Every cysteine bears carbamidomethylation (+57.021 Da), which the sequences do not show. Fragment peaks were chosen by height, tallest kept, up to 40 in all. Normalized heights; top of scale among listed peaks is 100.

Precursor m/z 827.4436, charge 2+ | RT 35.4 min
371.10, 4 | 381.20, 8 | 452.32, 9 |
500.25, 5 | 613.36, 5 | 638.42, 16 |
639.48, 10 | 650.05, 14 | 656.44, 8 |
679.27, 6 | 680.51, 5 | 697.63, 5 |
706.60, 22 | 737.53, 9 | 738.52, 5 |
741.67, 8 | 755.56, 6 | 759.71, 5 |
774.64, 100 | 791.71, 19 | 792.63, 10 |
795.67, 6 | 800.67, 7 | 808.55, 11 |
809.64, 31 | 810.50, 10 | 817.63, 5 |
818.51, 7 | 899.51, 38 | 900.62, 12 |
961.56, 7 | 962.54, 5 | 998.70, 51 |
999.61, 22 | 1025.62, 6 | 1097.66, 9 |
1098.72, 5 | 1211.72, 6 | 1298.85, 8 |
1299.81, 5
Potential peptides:
1) EIISNVVASQIESHK, 99%
Molecular formula: C71H120N20O25; Precursor error: -0.4 ppm; Explained intensity: 50%
What each peak is:
  500.25 y(4)
  613.36 y(5)
  899.51 y(8)
  998.70 y(9)
  1097.66 y(10)
  1211.72 y(11)
  1298.85 y(12)
  650.05 y(12)^2
  706.60 y(13)^2
  656.44 b(6)
  755.56 b(7)
  697.63 y(13)-H2O^2
  638.42 b(6)-H2O
  737.53 b(7)-H2O
  808.55 b(8)-H2O
  818.51 precursor-H2O^2
  900.62 y(8)+i
  999.61 y(9)+i
  1098.72 y(10)+i
  1299.81 y(12)+i

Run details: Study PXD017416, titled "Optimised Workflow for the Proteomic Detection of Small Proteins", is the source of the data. Species sampled: Bacillus subtilis subsp. subtilis str. 168. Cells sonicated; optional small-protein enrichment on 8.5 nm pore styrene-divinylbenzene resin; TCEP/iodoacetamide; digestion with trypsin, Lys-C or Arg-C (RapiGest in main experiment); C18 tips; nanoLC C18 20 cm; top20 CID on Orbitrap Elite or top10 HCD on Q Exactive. Sample details: strain: 168 trp+; material: cells (intracellular proteins); extract: Lys-C digest; method: LTQ Orbitrap Elite, CID. Protease used: trypsin. Fragment ions were generated by CID. Fragment m/z values are accurate only to about 0.5.